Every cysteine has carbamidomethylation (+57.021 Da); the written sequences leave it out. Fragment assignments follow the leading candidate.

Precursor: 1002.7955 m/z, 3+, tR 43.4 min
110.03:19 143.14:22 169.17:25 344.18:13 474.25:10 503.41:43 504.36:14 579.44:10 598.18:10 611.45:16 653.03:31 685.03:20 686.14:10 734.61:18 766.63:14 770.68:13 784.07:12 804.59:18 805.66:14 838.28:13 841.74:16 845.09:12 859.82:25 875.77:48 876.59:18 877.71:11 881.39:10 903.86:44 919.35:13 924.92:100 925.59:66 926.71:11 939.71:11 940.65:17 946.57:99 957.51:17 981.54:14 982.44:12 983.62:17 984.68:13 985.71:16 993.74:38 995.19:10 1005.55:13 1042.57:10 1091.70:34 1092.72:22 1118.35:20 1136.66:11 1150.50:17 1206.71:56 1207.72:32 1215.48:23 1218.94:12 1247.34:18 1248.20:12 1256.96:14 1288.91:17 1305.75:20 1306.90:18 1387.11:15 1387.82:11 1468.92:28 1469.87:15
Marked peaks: y4 = 503.41, y7 = 804.59, y8 = 875.77, y10 = 1091.70, y11 = 1206.71, y12 = 1305.75, y13 = 1468.92, y20^2 = 1150.50, y21^2 = 1218.94, y22^2 = 1247.34, y25^3 = 946.57, b10 = 981.54, b21-18^2 = 1136.66, a2 = 143.14, y4 13C = 504.36, y8 13C = 876.59, y10 13C = 1092.72, y11 13C = 1207.72, y12 13C = 1306.90, y13 13C = 1469.87
Likeliest peptide: GIPVM[+15.9949]GHSEGICHM[+15.9949]YVDSEASVDKVTR [0.99]
Modifications: oxidation on M5 and oxidation on M14 | Formula: C125H200N36O44S3 | Mass error: -1.1 ppm | Intensity explained: 40% | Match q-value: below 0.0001 | Precursor neutral mass: 3005.365 Da

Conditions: Enzyme: trypsin. Data were collected on Orbitrap Eclipse. MS2 resolution: low (0.5 m/z tolerance).